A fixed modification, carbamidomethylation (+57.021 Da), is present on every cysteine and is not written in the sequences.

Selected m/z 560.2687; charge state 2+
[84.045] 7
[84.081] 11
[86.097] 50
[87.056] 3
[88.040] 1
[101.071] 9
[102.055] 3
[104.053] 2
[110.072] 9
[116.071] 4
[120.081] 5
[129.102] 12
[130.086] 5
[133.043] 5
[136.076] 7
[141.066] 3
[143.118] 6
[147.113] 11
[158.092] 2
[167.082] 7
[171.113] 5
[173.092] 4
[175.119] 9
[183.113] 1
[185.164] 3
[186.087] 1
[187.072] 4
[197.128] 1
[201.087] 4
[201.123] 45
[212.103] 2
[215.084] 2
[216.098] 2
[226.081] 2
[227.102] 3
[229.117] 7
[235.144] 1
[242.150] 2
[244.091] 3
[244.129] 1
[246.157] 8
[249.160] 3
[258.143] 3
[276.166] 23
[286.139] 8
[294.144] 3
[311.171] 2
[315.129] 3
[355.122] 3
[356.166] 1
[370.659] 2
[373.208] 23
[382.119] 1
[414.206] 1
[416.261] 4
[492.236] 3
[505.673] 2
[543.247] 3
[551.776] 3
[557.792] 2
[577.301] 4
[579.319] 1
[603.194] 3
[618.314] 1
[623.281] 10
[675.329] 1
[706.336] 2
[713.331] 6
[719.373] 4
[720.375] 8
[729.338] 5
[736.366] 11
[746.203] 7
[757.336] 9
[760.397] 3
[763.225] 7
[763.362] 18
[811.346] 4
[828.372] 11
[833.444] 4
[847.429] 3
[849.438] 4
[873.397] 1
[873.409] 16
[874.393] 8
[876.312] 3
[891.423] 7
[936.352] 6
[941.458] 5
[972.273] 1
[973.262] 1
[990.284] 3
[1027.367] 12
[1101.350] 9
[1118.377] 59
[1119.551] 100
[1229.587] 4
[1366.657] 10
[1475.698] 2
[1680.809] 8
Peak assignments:
147.113,y1 +K
373.208,y3 +PE
577.301,y5 +GF
706.336,y6 +E
763.362,y7 +G
891.423,y8 +Q
229.117,b2 +DI
414.206,b4 +QG
543.247,b5 +E
129.102,y1-H2O
130.086,y1-NH3
258.143,y2-H2O
873.409,y8-H2O
874.393,y8-NH3
88.040,a1
201.123,a2
226.081,int GEG-H2O
244.091,int GEG
315.129,int QGE
84.045,imm E-H2O
84.081,imm K-NH3
86.097,imm L/I
101.071,imm Q
102.055,imm E
120.081,imm F
ID: DIQGEGFPEK
Reliability: 99%
Next best: none close
Error: -1.4 ppm; Matched intensity: 35%; Backbone bonds with an ion: 6 of 9; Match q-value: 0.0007; Measured neutral mass: 1118.523 Da; Order not shown by the fragments: D1-I2, G6-F7, P8-E9

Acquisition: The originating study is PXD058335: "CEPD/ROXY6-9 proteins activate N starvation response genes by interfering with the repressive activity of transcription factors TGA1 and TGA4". Sample source (organism): Arabidopsis thaliana. The sample: strain: Col-0; material: root; treatment: biotin 150 µM, 1 h; extract: streptavidin pull-down of biotinylated proteins. The sample was digested using trypsin. The data come from Q Exactive HF. Peaks come from MaxQuant's processed lists, in which most multiply charged fragments are given as 1+.